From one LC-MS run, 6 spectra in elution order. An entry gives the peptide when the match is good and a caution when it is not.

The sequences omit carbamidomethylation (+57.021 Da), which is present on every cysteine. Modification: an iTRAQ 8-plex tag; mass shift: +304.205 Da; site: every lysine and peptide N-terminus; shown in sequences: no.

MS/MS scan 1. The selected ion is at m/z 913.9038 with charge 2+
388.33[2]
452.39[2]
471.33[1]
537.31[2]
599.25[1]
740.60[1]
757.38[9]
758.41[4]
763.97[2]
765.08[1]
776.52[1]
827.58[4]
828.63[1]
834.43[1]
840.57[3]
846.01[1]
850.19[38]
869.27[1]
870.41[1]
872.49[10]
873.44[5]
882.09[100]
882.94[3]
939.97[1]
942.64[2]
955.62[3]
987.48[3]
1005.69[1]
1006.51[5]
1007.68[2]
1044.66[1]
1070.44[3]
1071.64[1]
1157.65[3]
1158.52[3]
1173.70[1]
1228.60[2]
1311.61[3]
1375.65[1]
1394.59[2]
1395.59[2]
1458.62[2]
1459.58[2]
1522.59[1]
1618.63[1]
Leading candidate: M(+15.99)M(+15.99)AGIDDCYTSAR
Confidence in the match: fairly confident
Other contenders: none found
Modifications: oxidation on M1 and oxidation on M2
Molecular formula: C66[13C]7H119N20[15N]O27S3
Calculated mass: 1825.7952 Da
Backbone bonds with an ion: 5 of 12
Neutral mass: 1825.793 Da
Order taken from the database: M2-A3, G4-I5, C8-R13
Assignments:
| m/z | ion |
|---|---|
| 452.39 | b1 |
| 757.38 | y6 |
| 758.41 | y6 M+1 |
| 840.57 | b5 |
| 872.49 | y7 |
| 873.44 | y7 M+1 |
| 955.62 | b6 |
| 987.48 | y8 |
| 1157.65 | y10 |

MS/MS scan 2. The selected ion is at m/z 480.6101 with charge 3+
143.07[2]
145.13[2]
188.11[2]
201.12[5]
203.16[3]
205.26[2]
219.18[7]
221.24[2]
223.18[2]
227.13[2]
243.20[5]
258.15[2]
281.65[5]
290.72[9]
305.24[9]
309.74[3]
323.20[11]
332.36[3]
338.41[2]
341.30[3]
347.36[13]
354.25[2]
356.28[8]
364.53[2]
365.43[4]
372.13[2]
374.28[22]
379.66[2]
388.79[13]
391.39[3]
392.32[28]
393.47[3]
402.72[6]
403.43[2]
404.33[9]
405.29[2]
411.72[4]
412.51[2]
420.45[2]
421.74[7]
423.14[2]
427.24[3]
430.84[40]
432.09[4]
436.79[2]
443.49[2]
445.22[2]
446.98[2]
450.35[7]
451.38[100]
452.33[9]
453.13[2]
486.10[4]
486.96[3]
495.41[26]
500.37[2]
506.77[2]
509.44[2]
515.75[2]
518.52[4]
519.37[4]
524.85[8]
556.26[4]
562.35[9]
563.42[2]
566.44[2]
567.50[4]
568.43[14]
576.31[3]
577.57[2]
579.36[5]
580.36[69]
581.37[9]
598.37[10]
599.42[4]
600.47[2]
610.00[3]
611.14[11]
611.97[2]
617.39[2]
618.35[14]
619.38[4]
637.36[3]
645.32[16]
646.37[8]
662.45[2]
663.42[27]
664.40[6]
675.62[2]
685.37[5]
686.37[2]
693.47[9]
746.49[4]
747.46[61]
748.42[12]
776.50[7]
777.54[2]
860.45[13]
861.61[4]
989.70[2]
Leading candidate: SPEELEK
Confidence in the match: tentative
Other contenders: SPEEIEK (tentative)
Mass alone cannot separate the I and L versions.
Neutral mass: 1438.808 Da
Assignments for the first candidate:
| m/z | ion |
|---|---|
| 290.72 | y2^2 |
| 347.36 | y3^2 |
| 374.28 | b4^2 |
| 392.32 | b1 |
| 393.47 | b1 M+1 |
| 411.72 | y4^2 |
| 430.84 | b5^2 |
| 451.38 | y1 |
| 452.33 | y1 M+1 |
| 495.41 | b6^2 |
| 524.85 | y6^2 |
| 562.35 | y2-H2O |
| 563.42 | y2-H2O M+1 |
| 580.36 | y2 |
| 581.37 | y2 M+1 |
| 618.35 | b3 |
| 619.38 | b3 M+1 |
| 693.47 | y3 |
| 747.46 | b4 |
| 748.42 | b4 M+1 |
| 860.45 | b5 |
| 861.61 | b5 M+1 |

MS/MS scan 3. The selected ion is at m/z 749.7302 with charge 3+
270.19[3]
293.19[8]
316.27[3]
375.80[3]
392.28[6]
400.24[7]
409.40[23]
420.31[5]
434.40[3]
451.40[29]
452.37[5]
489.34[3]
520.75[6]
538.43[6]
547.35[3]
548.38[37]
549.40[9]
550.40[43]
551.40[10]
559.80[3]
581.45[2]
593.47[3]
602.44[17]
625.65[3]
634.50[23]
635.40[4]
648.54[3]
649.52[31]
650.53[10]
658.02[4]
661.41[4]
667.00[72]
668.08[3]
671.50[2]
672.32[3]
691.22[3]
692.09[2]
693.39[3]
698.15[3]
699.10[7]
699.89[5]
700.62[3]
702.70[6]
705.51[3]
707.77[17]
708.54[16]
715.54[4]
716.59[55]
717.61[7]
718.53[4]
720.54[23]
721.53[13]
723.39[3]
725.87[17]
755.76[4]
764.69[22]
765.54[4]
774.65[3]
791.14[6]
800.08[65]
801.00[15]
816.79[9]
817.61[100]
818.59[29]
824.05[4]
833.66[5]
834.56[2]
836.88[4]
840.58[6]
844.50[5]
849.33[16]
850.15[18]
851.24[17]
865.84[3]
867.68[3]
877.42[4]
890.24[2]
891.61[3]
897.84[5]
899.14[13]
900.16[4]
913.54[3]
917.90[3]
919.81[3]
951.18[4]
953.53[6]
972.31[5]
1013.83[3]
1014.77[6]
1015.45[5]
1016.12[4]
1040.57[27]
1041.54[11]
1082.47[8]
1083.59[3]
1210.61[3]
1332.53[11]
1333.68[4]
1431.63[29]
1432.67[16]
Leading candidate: EM(+15.99)SGDLEQGM(+15.99)LAVVK
Confidence in the match: fairly confident
Other contenders: none found
Modifications: oxidation on M2 and oxidation on M10
Molecular formula: C81[13C]14H163N23[15N]2O32S2
Calculated mass: 2246.1748 Da
Backbone bonds with an ion: 10 of 14
Neutral mass: 2246.169 Da
Order taken from the database: E1-M2, S3-L6
Assignments:
| m/z | ion |
|---|---|
| 451.40 | y1 |
| 452.37 | y1 M+1 |
| 550.40 | y2 |
| 551.40 | y2 M+1 |
| 581.45 | b2 |
| 634.50 | b9^2 |
| 649.52 | y3 |
| 650.53 | y3 M+1 |
| 707.77 | b10^2 |
| 720.54 | y4 |
| 721.53 | y4 M+1 |
| 764.69 | b11^2 |
| 800.08 | b12^2 |
| 833.66 | y5 |
| 834.56 | y5 M+1 |
| 849.33 | b13^2 |
| 899.14 | b14^2 |
| 953.53 | b6 |
| 1082.47 | b7 |
| 1083.59 | b7 M+1 |
| 1210.61 | b8 |

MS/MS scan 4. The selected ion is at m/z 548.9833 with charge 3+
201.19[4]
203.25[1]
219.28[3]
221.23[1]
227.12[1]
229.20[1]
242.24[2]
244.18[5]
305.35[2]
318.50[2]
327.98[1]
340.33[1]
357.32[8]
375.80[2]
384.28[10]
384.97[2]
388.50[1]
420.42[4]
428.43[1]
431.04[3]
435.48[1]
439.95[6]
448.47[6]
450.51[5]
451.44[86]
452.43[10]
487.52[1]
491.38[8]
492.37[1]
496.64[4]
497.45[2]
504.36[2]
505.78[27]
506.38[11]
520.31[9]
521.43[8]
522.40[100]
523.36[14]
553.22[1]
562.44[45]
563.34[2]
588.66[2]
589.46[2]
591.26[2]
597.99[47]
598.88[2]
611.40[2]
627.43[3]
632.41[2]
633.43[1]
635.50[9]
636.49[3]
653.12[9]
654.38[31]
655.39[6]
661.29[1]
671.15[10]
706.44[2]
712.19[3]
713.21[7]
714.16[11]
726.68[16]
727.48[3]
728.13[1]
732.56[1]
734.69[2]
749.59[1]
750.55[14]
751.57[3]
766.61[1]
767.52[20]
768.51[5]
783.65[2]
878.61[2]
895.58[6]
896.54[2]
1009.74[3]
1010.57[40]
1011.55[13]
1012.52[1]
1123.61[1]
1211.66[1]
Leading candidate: DAYLQDLAK
Confidence in the match: confident
Other contenders: none found
Modifications: only the fixed ones
Molecular formula: C60[13C]14H121N17[15N]2O22
Calculated mass: 1643.9344 Da
Backbone bonds with an ion: 8 of 8
Neutral mass: 1643.928 Da
Order taken from the database: none
Assignments:
| m/z | ion |
|---|---|
| 318.50 | y3^2 |
| 384.28 | b4^2 |
| 420.42 | b1 |
| 448.47 | b5^2 |
| 451.44 | y1 |
| 452.43 | y1 M+1 |
| 491.38 | b2 |
| 492.37 | b2 M+1 |
| 505.78 | b6^2 |
| 522.40 | y2 |
| 523.36 | y2 M+1 |
| 562.44 | b7^2 |
| 597.99 | b8^2 |
| 635.50 | y3 |
| 654.38 | b3 |
| 655.39 | b3 M+1 |
| 750.55 | y4 |
| 751.57 | y4 M+1 |
| 767.52 | b4 |
| 768.51 | b4 M+1 |
| 878.61 | y5 |
| 895.58 | b5 |
| 896.54 | b5 M+1 |
| 1010.57 | b6 |
| 1011.55 | b6 M+1 |

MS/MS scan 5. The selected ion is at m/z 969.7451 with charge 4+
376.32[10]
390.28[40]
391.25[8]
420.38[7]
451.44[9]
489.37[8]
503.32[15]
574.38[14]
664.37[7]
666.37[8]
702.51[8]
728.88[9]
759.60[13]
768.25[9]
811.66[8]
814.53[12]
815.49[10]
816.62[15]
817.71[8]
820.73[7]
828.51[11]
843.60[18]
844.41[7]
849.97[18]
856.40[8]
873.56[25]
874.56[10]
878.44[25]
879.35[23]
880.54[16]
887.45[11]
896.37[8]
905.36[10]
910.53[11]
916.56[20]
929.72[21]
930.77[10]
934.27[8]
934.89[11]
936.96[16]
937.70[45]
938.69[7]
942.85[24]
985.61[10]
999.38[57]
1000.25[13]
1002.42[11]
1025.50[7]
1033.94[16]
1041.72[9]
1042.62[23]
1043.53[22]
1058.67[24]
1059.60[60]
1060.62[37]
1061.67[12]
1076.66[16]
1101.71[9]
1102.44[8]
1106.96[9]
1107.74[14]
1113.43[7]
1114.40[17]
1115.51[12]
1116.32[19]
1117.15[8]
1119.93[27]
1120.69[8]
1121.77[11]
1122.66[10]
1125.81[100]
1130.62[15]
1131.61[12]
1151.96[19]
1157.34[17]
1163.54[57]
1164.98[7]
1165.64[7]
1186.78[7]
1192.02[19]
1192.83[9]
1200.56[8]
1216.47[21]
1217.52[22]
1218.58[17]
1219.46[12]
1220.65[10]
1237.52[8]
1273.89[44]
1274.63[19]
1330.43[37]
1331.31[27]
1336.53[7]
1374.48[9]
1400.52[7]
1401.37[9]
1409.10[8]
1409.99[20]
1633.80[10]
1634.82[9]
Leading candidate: KFQDLSEGNGAQLSFAEDISAGENGQALSQR
Confidence in the match: confident
Other contenders: none found
Modifications: only the fixed ones
Molecular formula: C151[13C]14H263N47[15N]2O58
Calculated mass: 3874.9547 Da
Backbone bonds with an ion: 16 of 30
Neutral mass: 3874.951 Da
Order taken from the database: K1-S6, E7-Q12, S14-A16, S29-R31
Assignments:
| m/z | ion |
|---|---|
| 390.28 | y3 |
| 391.25 | y3 M+1 |
| 503.32 | y4 |
| 574.38 | y5 |
| 664.37 | b6^2 |
| 702.51 | y6 |
| 759.60 | y7 |
| 814.53 | b9^2 or y16-H2O^2 |
| 873.56 | y8 |
| 874.56 | y8 M+1 |
| 942.85 | b12^2 |
| 999.38 | b13^2 |
| 1002.42 | y9 |
| 1042.62 | b14^2 or y10-NH3 |
| 1059.60 | y10 |
| 1060.62 | y10 M+1 |
| 1116.32 | b15^2 or y22-H2O^2 |
| 1130.62 | y11 |
| 1131.61 | y11 M+1 |
| 1151.96 | b16^2 |
| 1200.56 | y12-NH3 |
| 1216.47 | b17^2 |
| 1217.52 | y12 |
| 1218.58 | y12 M+1 |
| 1273.89 | b18^2 |
| 1330.43 | b19^2 |
| 1400.52 | b21-H2O^2 |

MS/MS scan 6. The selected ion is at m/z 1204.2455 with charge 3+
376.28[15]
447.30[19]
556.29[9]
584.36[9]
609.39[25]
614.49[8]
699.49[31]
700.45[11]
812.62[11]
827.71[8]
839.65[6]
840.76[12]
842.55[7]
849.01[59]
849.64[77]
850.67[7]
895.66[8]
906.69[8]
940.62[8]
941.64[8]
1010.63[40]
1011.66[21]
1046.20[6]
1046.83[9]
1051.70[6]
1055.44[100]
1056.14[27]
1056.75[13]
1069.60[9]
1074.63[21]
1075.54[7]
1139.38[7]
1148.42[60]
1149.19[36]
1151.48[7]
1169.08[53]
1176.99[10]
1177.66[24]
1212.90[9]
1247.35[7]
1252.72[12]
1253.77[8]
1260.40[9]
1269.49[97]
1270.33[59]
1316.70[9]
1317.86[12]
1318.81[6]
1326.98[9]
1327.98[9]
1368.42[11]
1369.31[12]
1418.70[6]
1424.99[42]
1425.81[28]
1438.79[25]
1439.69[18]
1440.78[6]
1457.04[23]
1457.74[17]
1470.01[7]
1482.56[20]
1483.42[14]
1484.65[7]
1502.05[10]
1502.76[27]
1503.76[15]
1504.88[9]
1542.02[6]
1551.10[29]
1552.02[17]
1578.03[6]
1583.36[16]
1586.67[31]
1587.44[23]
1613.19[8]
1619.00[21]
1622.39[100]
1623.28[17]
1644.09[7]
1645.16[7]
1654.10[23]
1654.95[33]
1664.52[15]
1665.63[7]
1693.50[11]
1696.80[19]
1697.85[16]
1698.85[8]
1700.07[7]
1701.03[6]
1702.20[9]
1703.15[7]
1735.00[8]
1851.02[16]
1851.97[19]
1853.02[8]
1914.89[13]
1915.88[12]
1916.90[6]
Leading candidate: AAHDLM(+15.99)DIEGEPSLDCTPIRETTESIFSR
Confidence in the match: confident
Other contenders: none found
Modifications: oxidation on M6
Molecular formula: C145[13C]7H244N41[15N]O55S2
Calculated mass: 3609.7234 Da
Backbone bonds with an ion: 16 of 28
Neutral mass: 3609.715 Da
Order taken from the database: G10-E11, P12-L14, C16-R20, T23-E24, S25-R29
Assignments:
| m/z | ion |
|---|---|
| 376.28 | b1 |
| 447.30 | b2 |
| 556.29 | a3 |
| 584.36 | b3 |
| 609.39 | y5 |
| 699.49 | b4 |
| 700.45 | b4 M+1 |
| 812.62 | b5 |
| 839.65 | y7 |
| 849.01 | y14^2 |
| 906.69 | y15^2 |
| 940.62 | y8 |
| 941.64 | b6-H2O |
| 1046.20 | y18-H2O^2 |
| 1051.70 | y9-H2O |
| 1055.44 | y18^2 |
| 1069.60 | y9 |
| 1074.63 | b7 |
| 1075.54 | b7 M+1 |
| 1148.42 | y20^2 |
| 1212.90 | y21^2 |
| 1269.49 | y22^2 |
| 1316.70 | b9 |
| 1317.86 | y23-H2O^2 |
| 1326.98 | y23^2 |
| 1418.70 | y12-NH3 |
| 1457.04 | y25^2 |
| 1502.05 | b24^2 |
| 1502.76 | b11 |
| 1503.76 | b11 M+1 |
| 1696.80 | y14 |
| 1697.85 | y14 M+1 |
| 1914.89 | b15 |
| 1915.88 | b15 M+1 |

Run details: Sample from Rattus rattus. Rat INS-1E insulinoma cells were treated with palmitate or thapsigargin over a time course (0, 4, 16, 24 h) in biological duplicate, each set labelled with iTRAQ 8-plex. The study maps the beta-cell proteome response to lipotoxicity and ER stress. The digesting enzyme was trypsin. Acquired on LTQ Orbitrap Velos with CID. The fragment scans are low resolution (about ±0.5 m/z).